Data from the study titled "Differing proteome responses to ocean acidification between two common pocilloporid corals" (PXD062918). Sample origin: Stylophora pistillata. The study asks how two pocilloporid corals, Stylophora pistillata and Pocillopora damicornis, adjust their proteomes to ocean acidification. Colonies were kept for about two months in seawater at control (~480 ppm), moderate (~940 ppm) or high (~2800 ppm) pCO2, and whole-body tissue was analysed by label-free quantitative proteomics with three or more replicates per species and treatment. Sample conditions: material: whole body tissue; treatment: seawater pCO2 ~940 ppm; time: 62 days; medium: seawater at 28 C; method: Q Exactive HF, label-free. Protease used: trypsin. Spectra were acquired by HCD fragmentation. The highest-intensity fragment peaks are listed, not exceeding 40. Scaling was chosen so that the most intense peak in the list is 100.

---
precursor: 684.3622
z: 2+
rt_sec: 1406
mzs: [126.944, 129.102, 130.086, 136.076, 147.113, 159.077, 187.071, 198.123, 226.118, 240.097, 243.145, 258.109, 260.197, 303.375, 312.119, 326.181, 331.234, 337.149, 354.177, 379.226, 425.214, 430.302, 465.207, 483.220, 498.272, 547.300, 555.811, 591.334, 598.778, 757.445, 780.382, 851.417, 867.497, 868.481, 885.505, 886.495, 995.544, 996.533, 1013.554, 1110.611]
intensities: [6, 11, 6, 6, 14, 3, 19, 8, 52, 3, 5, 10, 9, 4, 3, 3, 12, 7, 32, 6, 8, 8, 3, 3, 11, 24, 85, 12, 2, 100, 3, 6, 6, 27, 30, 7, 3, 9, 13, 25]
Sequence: ADAPQQPTEVALK
Match probability: 0.99
Monoisotopic mass: 1366.7092 Da; Precursor error: +0.4 ppm; Share of listed intensity explained: 91%; Cleavages seen: 9 of 12; Protein match: NSFL1 cofactor p47 (NSFL1C, A0A2B4SY20); Position in protein: 145-157; Taxon: Stylophora pistillata; Residues whose order the peaks leave open: A1-D2, P7-E9
Fragment annotation:
129.102 y1-H2O
130.086 y1-NH3
147.113 y1
159.077 a2
187.071 b2
198.123 int(PQ-CO)
226.118 int(PQ)
240.097 b3-H2O
258.109 b3
260.197 y2
331.234 y3
337.149 b4-H2O
354.177 int(PQQ)
379.226 y7++
425.214 int(APQQ)
430.302 y4
465.207 b5-H2O
483.220 b5
547.300 y10-NH3++
555.811 y10++
591.334 y11++
757.445 y7
867.497 y8-H2O
868.481 y8-NH3
885.505 y8
995.544 y9-H2O
996.533 y9-NH3
1013.554 y9
1110.611 y10